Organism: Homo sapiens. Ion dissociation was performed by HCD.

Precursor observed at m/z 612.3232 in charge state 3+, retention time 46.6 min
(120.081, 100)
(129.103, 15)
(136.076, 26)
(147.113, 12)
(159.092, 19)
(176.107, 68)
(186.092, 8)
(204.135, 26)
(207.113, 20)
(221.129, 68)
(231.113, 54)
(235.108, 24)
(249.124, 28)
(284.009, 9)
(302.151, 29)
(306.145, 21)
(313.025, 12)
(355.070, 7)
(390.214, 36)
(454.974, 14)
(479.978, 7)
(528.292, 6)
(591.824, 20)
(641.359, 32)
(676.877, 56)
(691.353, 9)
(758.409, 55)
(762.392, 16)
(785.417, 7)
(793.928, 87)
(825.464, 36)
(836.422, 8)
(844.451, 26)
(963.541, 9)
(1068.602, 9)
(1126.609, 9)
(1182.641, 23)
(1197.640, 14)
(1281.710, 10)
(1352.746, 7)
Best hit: FTAYAVNSRPPLQWGK - fairly confident
Mods: none
Calculated monoisotopic mass: 1833.9526 Da
Intensity explained: 82%
Cleavages seen: 11 of 15
Precursor neutral mass: 1833.948 Da
Residues whose order the peaks leave open: S8-R9, P10-Q13
Marked peaks: 120.081 = imm. F | 129.103 = y1-H2O+ | 136.076 = imm. Y | 147.113 = y1+ | 159.092 = imm. W | 204.135 = y2+ | 207.113 = int. AY-CO | 221.129 = a2+ | 231.113 = b2-H2O+ | 235.108 = int. AY | 249.124 = b2+ | 302.151 = b3-H2O+ | 306.145 = int. AYA | 390.214 = y3+ | 591.824 = y10++ | 641.359 = y11++ | 676.877 = y12++ | 758.409 = y13++ | 785.417 = y14-NH3++ | 793.928 = y14++ | 825.464 = y7+ | 836.422 = b15-NH3++ | 844.451 = y15++ | 1068.602 = y9+ | 1182.641 = y10+ | 1281.710 = y11+ | 1352.746 = y12+